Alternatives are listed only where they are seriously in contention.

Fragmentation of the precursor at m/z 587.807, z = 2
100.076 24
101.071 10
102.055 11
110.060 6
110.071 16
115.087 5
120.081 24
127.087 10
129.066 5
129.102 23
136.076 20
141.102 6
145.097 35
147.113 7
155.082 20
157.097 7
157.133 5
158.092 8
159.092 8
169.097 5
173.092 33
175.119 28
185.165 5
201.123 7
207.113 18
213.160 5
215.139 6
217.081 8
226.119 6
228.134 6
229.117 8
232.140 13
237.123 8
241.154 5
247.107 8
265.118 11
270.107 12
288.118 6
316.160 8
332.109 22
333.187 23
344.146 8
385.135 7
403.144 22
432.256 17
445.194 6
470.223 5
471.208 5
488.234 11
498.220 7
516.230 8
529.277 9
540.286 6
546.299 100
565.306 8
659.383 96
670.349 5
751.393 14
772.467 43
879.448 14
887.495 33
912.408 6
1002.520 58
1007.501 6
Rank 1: ATDDLINVTGR (almost certain, 99%)
Formula: C48H83N15O19
Cleavages seen: 9 of 10
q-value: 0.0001
From protein: Lariat debranching enzyme (DBR1, Q9UK59)
Residues whose order the peaks leave open: A1-T2
What each peak is:
100.076 24 unassigned
101.071 10 unassigned
102.055 11 unassigned
110.060 6 unassigned
110.071 16 unassigned
115.087 5 unassigned
120.081 24 unassigned
127.087 10 unassigned
129.066 5 unassigned
129.102 23 unassigned
136.076 20 unassigned
141.102 6 unassigned
145.097 35 a(2)
147.113 7 unassigned
155.082 20 b(2)-H2O
157.097 7 unassigned
157.133 5 unassigned
158.092 8 y(1)-NH3
159.092 8 unassigned
169.097 5 unassigned
173.092 33 b(2)
175.119 28 y(1)
185.165 5 unassigned
201.123 7 int VT
207.113 18 unassigned
213.160 5 unassigned
215.139 6 unassigned
217.081 8 int TD
226.119 6 unassigned
228.134 6 int IN
229.117 8 int DL
232.140 13 y(2)
237.123 8 unassigned
241.154 5 unassigned
247.107 8 unassigned
265.118 11 unassigned
270.107 12 b(3)-H2O
288.118 6 b(3)
316.160 8 y(3)-NH3
332.109 22 int TDD
333.187 23 y(3)
344.146 8 int DDL
385.135 7 b(4)-H2O
403.144 22 b(4)
432.256 17 y(4)
445.194 6 int TDDL
470.223 5 unassigned
471.208 5 unassigned
488.234 11 a(5)
498.220 7 b(5)-H2O
516.230 8 b(5)
529.277 9 y(5)-NH3
540.286 6 unassigned
546.299 100 y(5)
565.306 8 unassigned
659.383 96 y(6)
670.349 5 unassigned
751.393 14 unassigned
772.467 43 y(7)
879.448 14 unassigned
887.495 33 y(8)
912.408 6 unassigned
1002.520 58 y(9)
1007.501 6 unassigned

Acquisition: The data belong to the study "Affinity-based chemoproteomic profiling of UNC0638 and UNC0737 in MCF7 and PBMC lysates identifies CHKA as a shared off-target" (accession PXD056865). Organism(s): Homo sapiens. Recorded for this sample: strain: MCF7; material: whole cell lysate; extract: affinity pull-down on immobilised UNC0965 (biotinylated UNC0638). The digest was prepared with trypsin. The mass spectrometer was Q Exactive. These are deconvoluted peaks, so an ion of higher charge, the precursor included, can appear at its 1+ m/z.